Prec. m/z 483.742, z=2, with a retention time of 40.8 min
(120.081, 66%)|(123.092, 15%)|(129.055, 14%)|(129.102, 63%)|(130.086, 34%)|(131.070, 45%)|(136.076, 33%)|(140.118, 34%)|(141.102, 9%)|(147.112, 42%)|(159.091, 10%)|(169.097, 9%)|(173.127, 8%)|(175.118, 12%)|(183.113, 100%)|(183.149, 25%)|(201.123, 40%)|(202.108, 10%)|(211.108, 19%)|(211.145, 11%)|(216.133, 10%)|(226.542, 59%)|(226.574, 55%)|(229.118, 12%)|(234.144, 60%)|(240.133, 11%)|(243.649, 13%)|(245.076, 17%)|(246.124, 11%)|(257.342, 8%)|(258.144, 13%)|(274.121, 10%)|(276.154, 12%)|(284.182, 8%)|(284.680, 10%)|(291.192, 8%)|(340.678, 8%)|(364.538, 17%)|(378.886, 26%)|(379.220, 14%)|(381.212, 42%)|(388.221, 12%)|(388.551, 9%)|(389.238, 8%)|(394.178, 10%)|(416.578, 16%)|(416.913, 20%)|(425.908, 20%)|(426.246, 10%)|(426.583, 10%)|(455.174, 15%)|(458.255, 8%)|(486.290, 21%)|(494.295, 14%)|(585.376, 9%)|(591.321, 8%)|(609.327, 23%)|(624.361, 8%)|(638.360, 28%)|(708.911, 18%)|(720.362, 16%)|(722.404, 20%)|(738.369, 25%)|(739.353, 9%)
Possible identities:
  EVEDLFSK, 99%
Modified residues: none | Formula: C43H67N9O16 | Intensity explained: 34% | Bond coverage: 6 of 7 | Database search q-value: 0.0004 | Residues whose order the peaks leave open: E1-V2
Ions assigned: 147.112 is y1 | 234.144 is y2 | 381.212 is y3 | 494.295 is y4 | 609.327 is y5 | 738.369 is y6 | 229.118 is b2 | 129.102 is y1-H2O | 130.086 is y1-NH3 | 216.133 is y2-H2O | 211.108 is b2-H2O | 455.174 is b4-H2O | 201.123 is a2 | 120.081 is imm. F

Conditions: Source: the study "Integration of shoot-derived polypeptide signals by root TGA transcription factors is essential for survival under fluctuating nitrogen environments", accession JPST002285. Sample: Arabidopsis thaliana. The study asks how root TGA1 and TGA4 transcription factors integrate shoot-derived nitrogen deficiency signals (CEPD1, CEPD2, CEPDL2) and sufficiency signals (GrxS1-S8) to regulate high-affinity nitrate uptake in Arabidopsis. The peptides result from digestion with trypsin. Run on Orbitrap Exploris 480, fragmented with HCD.